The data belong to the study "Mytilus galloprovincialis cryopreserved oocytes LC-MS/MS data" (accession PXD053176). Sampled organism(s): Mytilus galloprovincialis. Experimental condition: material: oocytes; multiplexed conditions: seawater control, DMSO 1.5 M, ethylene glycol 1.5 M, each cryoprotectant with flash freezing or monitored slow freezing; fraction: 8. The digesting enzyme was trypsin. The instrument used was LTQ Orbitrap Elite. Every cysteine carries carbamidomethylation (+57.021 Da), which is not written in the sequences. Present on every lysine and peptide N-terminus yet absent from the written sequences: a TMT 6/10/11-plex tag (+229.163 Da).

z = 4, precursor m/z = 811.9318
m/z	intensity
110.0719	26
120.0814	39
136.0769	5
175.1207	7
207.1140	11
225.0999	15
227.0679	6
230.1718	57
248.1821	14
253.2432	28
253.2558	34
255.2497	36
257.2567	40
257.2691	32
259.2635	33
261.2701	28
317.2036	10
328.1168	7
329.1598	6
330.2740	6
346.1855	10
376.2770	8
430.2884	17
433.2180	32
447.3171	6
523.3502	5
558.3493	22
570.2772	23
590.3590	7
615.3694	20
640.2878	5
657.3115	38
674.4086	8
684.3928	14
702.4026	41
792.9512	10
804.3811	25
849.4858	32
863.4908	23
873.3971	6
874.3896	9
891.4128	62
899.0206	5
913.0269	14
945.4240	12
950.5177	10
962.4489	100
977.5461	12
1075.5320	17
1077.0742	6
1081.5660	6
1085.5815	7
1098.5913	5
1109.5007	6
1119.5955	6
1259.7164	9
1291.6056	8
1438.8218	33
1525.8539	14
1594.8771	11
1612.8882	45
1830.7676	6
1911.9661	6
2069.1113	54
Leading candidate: SLQGSFTMKSSLVEDTIASFSHSGNR - 90%
Formula: C134[13C]8H228N36[15N]2O46S
Peaks accounted for:
962.4489: y(9)
891.4128: y(8)
230.1718: intact tag
2069.1113: b(15)
1612.8882: b(11)
702.4026: b(5)
120.0814: immonium F
657.3115: y(6)
1438.8218: b(9)
433.2180: y(4)
110.0719: immonium H
804.3811: y(7)
863.4908: b(12)^2+
570.2772: y(5)
558.3493: b(3)
615.3694: b(4)
430.2884: b(2)
1075.5320: y(10)
225.0999: internal-SH
913.0269: b(13)^2+
1525.8539: b(10)
684.3928: b(5)-H2O
977.5461: b(14)^2+
945.4240: y(9)-NH3
1594.8771: b(11)-H2O
950.5177: b(7)
317.2036: b(1)
346.1855: y(3)
874.3896: y(8)-NH3
674.4086: a(5)
1291.6056: y(12)
590.3590: internal-TMK
175.1207: y(1)
1085.5815: b(16)^2+
1077.0742: b(16)-NH3^2+
329.1598: y(6)^2+
873.3971: y(8)-H2O
1081.5660: b(8)
640.2878: y(6)-NH3